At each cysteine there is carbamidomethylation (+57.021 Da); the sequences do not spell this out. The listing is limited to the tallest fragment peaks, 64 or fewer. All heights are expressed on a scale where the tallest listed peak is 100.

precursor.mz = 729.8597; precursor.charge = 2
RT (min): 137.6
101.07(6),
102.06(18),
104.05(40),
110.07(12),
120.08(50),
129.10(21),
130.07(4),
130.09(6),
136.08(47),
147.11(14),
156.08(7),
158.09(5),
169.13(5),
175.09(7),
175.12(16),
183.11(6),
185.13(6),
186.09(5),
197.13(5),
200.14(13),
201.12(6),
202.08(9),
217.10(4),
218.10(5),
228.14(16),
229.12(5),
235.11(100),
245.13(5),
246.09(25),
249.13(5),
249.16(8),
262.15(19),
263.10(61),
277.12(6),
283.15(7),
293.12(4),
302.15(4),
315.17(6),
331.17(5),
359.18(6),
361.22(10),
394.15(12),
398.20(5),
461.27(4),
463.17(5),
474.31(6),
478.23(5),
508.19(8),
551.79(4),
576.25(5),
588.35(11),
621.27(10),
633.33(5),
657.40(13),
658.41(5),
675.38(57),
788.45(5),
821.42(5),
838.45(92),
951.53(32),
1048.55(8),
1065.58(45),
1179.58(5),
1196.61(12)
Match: DFMNLYSNLVSR, secure, 99%
Theoretical neutral mass: 1457.6973 Da | Precursor mass error: +5.2 ppm | Backbone bonds with an ion: 10 of 11 | Protein match: Mitochondrial import inner membrane translocase subunit TIM9 (TIM9, Q59R24) | Location: 23-34 | Species: Candida albicans | Observed mass: 1457.705 Da
Peak identities: immonium M (104.05); immonium F (120.08); immonium Y (136.08); y1-NH3 (158.09); y1 (175.12); int NL-CO (200.14); int SN (202.08); int MN-CO (218.10); int NL (228.14); a2 (235.11); y2-NH3 (245.13); int MN (246.09); y2 (262.15); b2 (263.10); int SNL (315.17); int MNL (359.18); y3 (361.22); b3 (394.15); y4 (474.31); int NLYS (478.23); b4 (508.19); y5 (588.35); b5 (621.27); y6 (675.38); y7-NH3 (821.42); y7 (838.45); y8 (951.53); y9-NH3 (1048.55); y9 (1065.58); y10-NH3 (1179.58); y10 (1196.61)

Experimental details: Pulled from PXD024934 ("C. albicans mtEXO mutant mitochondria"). Sample organism: Candida albicans. The sample: material: isolated mitochondria; extract: FASP trypsin digest. The digest was prepared with trypsin. Instrument used: LTQ Orbitrap Elite. Fragmentation used: HCD.